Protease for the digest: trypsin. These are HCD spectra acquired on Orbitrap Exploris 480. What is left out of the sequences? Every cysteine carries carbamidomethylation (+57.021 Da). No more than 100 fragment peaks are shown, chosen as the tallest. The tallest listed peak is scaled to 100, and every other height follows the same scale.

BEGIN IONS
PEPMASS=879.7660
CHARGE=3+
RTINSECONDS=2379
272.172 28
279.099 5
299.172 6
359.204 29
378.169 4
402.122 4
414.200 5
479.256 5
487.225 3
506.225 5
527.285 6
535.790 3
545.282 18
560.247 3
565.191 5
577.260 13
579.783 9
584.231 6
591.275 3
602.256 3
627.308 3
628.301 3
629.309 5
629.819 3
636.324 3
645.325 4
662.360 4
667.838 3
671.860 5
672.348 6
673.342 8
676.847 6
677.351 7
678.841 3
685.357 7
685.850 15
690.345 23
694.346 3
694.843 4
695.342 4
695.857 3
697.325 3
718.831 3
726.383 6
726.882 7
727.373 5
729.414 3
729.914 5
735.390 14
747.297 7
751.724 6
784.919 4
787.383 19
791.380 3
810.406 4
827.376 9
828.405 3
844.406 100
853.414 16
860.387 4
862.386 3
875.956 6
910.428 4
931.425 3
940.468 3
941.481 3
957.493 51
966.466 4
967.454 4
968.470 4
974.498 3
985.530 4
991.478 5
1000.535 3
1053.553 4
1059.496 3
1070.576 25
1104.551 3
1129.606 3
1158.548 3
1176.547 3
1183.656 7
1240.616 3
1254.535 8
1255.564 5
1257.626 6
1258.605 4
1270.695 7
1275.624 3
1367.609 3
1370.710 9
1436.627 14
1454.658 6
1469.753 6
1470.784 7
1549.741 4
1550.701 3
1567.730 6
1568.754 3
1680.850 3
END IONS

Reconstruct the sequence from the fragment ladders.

Precursor: m/z 879.7660; charge: 3+; neutral mass: 2636.276 Da.

y ladder (C-terminus first), start = water + proton (19.018):
y2 272.172: +253.154 = a gap, perhaps P + R
y3 359.204: +87.032 = S
y4 545.282: +186.078 = W
y5 673.342: +128.060 = Q
y6 787.383: +114.041 = N
y7 844.406: +57.023 = G
y8 957.493: +113.087 = L/I
y9 1070.576: +113.083 = L/I
y10 1183.656: +113.080 = L/I
y11 1270.695: +87.039 = S
MH+ minus the last y ion: 1366.59 = residues not identified by this step

The b-ion series, read from the N-terminus, with a start of 1.007 (one proton):
b2 279.099: +278.092 = a gap, perhaps D + Y, or F + M, or M + M(+15.99)
b3 378.169: +99.070 = V
b4 506.225: +128.056 = Q
b5 577.260: +71.035 = A
b6 690.345: +113.085 = L/I
b7 853.414: +163.069 = Y
b8 910.428: +57.014 = G
b9 967.454: +57.026 = G
b? 1254.535: +287.081 = residues not identified by this step
b? 1367.609: +113.074 = L/I
b? 1454.658: +87.049 = S
b? 1567.730: +113.072 = L/I

Partial sequence: <gap 278.092>VQALYGG<gap 287.081>LSLLLGNQWS<gap 253.154>. Leu and Ile weigh the same, so both are written L.

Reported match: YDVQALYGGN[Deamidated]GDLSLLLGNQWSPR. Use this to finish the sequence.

The gap of 278.092 is YD, calculated 278.090.
The gap of 287.081 is N[Deamidated]GD, calculated 287.075.
The gap of 253.154 is PR, calculated 253.154.
The whole peptide comes to 2636.287 Da, against 2636.276 measured.

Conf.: strong, 95%
Peak assignments:
272.172,y2
279.099,b2
299.172,internal-VQA
359.204,y3
378.169,b3
414.200,y7-17^2
479.256,y8^2
506.225,b4
527.285,y9-17^2
535.790,y9^2
545.282,y4
577.260,b5
672.348,b6-18
673.342,y5
690.345,b6
787.383,y6
827.376,y7-17
844.406,y7
853.414,b7
910.428,b8
940.468,y8-17
957.493,y8
967.454,b9
974.498,y18^2
1053.553,y9-17
1070.576,y9
1183.656,y10
1254.535,b12
1270.695,y11
1367.609,b13
1436.627,b14-18
1454.658,b14
1549.741,b15-18
1550.701,b15-17
1567.730,b15